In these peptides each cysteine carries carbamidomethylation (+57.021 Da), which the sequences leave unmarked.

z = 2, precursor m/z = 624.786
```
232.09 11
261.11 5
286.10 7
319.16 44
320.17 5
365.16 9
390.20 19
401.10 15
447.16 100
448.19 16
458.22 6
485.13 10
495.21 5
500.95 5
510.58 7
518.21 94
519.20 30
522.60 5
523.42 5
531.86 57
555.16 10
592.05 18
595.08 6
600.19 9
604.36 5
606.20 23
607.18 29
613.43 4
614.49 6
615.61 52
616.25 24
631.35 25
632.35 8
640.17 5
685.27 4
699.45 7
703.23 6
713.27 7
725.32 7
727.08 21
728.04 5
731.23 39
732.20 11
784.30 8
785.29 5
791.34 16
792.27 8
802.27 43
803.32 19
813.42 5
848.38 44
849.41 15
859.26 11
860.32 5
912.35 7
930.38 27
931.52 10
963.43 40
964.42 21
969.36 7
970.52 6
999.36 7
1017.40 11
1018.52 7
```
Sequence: ADVDGCIAGASGR, high
Calculated monoisotopic mass: 1247.5564 Da; Explained intensity: 78%; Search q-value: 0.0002; Protein: tripeptidyl-peptidase II (CHLRE_16g675350v5, A0A2K3CVF8); Protein positions: 168-180; Taxon: Chlamydomonas reinhardtii; Measured neutral mass: 1247.557 Da; Residues whose order the peaks leave open: A1-D2, G12-R13
Peak identities: y2 232.09 | y3 319.16 | y4 390.20 | y5 447.16 | y6 518.21 | y7 631.35 | y8 791.34 | y9 848.38 | y10 963.43 | y11++ 531.86 | b3 286.10 | b4 401.10 | b5 458.22 | b7 731.23 | b8 802.27 | b9 859.26 | b10 930.38 | b11 1017.40 | b6-H2O 600.19 | b7-H2O 713.27 | b8-H2O 784.30 | b10-H2O 912.35 | b11-H2O 999.36 | a7 703.23 | precursor-H2O++ 615.61 | y5 13C 448.19 | y6 13C 519.20 | y7 13C 632.35 | b7 13C 732.20 | b8-H2O 13C 785.29 | y8 13C 792.27 | b8 13C 803.32 | y9 13C 849.41 | b9 13C 860.32 | b10 13C 931.52 | y10 13C 964.42 | b11 13C 1018.52

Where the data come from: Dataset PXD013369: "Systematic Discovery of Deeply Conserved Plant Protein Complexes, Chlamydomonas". Organism: Chlamydomonas reinhardtii. Sample conditions: run type: fraction series; strain: UTEX 2337 (cell wall-less); material: whole cells; extract: nuclear extract (CelLytic PN kit); method: size exclusion fractionation (BioSep-SEC-s4000), Orbitrap Fusion; fraction: 14. Protease: trypsin. Expect fragment mass errors of up to 0.5 m/z.